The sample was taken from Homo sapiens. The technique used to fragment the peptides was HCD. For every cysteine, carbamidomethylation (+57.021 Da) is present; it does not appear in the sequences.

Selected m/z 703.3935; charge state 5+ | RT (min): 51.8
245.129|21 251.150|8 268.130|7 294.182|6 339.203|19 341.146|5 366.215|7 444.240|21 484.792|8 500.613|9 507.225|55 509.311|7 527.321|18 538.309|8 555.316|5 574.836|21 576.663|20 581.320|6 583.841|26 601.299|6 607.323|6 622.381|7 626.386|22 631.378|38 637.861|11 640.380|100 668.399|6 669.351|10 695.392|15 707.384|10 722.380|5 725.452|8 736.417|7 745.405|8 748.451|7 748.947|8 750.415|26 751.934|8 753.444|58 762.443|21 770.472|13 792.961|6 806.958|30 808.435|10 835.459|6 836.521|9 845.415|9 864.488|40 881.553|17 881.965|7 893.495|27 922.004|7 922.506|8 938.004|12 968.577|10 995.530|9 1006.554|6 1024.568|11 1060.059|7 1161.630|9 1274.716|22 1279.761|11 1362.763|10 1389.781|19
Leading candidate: GRVMPVLKSPTIPFFDPQIPKLTDLENLHLP
Assignment confidence: fairly high
Modifications: none
Chemical formula: C164H262N40O43S
Error: +1.3 ppm
Explained intensity: 73%
Bonds covered: 14 of 30
From protein: Beta-casein (CSN2, P05814)
Location: 112-142
Organism: Homo sapiens
Stretches of unproven order: G1-M4, P5-L7, P10-T11, P13-F14, P17-Q18, P20-D24, E26-L28, H29-P31
Peak annotations: y3 (366.215); y6 (722.380); y7 (835.459); y12 (1389.781); y12++ (695.392); y13++ (751.934); y15++ (864.488); y15+++ (576.663); y16++ (922.004); y17++ (995.530); y19+++ (745.405); b4 (444.240); b7 (753.444); b8 (881.553); b9 (968.577); b9++ (484.792); b11++ (583.841); b12 (1279.761); b12++ (640.380); b14++ (762.443); b16++ (893.495); y11-H2O (1274.716); y11-H2O++ (637.861); y14-H2O++ (806.958); y18-H2O++ (1060.059); b7-NH3 (736.417); b11-H2O++ (574.836); b12-H2O++ (631.378); a7 (725.452); PF internal (245.129); LH internal (251.150); PQI internal (339.203); DPQ internal (341.146); PFFD internal (507.225); PKLTD internal (555.316); PKLTDL internal (668.399); y16++ M+1 (922.506)